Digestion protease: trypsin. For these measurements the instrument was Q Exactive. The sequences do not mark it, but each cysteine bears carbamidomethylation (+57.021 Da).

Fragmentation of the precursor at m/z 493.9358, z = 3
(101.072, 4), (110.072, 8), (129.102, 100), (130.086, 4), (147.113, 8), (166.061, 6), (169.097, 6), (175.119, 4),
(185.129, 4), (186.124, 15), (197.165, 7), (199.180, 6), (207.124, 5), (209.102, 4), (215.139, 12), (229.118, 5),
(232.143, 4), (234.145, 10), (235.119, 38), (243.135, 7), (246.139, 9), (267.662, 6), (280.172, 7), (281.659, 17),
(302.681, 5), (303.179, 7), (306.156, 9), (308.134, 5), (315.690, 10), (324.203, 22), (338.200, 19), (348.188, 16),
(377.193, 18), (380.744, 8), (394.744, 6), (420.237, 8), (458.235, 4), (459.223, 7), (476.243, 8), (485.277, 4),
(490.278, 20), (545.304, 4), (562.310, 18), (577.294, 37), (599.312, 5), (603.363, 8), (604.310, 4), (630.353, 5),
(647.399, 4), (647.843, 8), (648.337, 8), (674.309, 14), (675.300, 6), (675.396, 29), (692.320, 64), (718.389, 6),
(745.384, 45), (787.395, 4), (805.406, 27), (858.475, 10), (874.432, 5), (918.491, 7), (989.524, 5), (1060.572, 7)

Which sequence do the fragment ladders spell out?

The precursor has m/z 493.9358 and charge 3+, which gives a neutral mass of 1478.786 Da.

y series, C-terminal end first, starting from the mass of water plus a proton (19.018):
y1 147.113: +128.095 = K
y2 234.145: +87.032 = S
y3 348.188: +114.043 = N
y4 476.243: +128.055 = Q
y5 577.294: +101.051 = T
y6 692.320: +115.026 = D
y7 805.406: +113.086 = L/I
y8 918.491: +113.085 = L/I
y9 989.524: +71.033 = A
y10 1060.572: +71.048 = A
Step from the last y ion to MH+: 419.22 = a gap, left open

b series, N-terminal end first, starting from the mass of a proton (1.007):
b2 186.124: +185.117 = maybe G + K; order not shown
b4 420.237: +234.113 = maybe A + Y, or F + S, or H + P; order not shown
b6 562.310: +142.073 = a gap consistent with A + A
b7 675.396: +113.086 = L/I

What the steps support is <gap 185.117><gap 234.113>AALLDTQNSK; they leave the rest open. L stands for leucine or isoleucine, which have the same mass.

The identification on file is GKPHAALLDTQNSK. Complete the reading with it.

GK accounts for the 185.117 gap (calc. 185.116).
PH accounts for the 234.113 gap (calc. 234.112).
Its calculated mass is 1478.784 Da, and the precursor gives 1478.786.

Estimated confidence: 99%
Fragment ions:
Imm-Q	101.072
Imm-H	110.072
y1-H2O+	129.102
y1-NH3+	130.086
y1+	147.113
b2-NH3+	169.097
int AL	185.129
b2+	186.124
int PH-CO	207.124
int HA	209.102
int LD	229.118
y2+	234.145
int PH	235.119
b5++	246.139
b6++	281.659
int PHA	306.156
b7++	338.200
y3+	348.188
int PHAA	377.193
b8++	394.744
b4+	420.237
y4-H2O+	458.235
y4-NH3+	459.223
y4+	476.243
int PHAAL	490.278
b6+	562.310
y5+	577.294
y11++	599.312
int PHAALL	603.363
a7+	647.399
y12++	647.843
y6-H2O+	674.309
y6-NH3+	675.300
b7+	675.396
y6+	692.320
y7-H2O+	787.395
y7+	805.406
y8+	918.491
y9+	989.524
y10+	1060.572